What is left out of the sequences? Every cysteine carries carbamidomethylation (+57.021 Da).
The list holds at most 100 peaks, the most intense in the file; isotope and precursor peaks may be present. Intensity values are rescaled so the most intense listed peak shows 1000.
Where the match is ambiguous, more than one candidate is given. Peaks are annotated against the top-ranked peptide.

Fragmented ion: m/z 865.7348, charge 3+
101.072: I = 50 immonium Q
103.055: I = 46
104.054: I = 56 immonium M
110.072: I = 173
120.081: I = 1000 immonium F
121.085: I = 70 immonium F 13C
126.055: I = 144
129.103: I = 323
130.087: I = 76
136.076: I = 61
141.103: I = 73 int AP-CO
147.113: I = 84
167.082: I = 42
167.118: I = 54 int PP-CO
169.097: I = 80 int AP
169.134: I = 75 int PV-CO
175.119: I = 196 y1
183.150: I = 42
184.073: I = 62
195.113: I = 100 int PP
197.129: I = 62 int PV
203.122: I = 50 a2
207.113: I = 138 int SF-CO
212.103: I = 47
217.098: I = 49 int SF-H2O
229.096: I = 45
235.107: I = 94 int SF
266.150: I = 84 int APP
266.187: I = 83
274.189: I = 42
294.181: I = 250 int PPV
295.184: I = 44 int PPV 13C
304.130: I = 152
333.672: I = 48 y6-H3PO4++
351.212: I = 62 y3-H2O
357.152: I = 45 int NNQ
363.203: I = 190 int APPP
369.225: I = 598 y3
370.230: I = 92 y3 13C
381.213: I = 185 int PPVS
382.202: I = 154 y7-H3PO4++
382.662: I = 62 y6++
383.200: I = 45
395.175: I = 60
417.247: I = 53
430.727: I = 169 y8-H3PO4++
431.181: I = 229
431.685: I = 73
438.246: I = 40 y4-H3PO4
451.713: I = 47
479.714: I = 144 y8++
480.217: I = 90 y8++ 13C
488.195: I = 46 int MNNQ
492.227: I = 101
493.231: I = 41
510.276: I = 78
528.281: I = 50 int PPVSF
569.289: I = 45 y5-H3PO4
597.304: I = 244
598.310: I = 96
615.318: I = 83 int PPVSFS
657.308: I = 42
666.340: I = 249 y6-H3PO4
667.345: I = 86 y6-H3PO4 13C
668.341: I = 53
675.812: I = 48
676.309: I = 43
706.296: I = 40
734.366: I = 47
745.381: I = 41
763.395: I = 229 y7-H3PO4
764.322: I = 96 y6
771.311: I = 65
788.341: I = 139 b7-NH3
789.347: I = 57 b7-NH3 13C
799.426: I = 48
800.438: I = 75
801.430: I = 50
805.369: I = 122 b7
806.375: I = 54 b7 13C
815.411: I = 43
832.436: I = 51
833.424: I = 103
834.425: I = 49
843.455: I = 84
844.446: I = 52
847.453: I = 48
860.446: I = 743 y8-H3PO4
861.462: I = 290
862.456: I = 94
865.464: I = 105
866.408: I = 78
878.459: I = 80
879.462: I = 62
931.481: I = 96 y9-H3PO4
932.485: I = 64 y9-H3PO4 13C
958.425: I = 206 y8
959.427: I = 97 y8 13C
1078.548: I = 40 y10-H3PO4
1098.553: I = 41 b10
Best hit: VMNNQFAPPVSFSFAPPPMS[Phospho]PPR (almost certain)
Formula: C116H172N29O33PS2; Mass error: -1.0 ppm; Intensity explained: 62%; Cleavages seen: 6 of 22; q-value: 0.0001; Source protein: G-patch DNA repair protein (NCU08942, Q7S7F5); Precursor neutral mass: 2594.183 Da; Stretches of unproven order: V1-A7, P8-V10, S11-A15, P18-S20

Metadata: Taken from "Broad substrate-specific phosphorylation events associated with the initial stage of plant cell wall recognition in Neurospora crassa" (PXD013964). Organism(s): Neurospora crassa. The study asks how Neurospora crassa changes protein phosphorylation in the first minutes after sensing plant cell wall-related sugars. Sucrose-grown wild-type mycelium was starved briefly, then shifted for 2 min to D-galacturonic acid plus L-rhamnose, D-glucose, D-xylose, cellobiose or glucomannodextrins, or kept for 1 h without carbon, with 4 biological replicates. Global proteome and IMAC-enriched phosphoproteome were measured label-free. Conditions of this sample: strain: FGSC 2489; genotype: wild type; medium: Vogel's salts, pre-grown on 2% sucrose; treatment: glucomannodextrins; dose: 2 mM; time: 2 minute; extract: IMAC phosphopeptide enrichment. Digestion was done with trypsin. For these measurements the instrument was Q Exactive.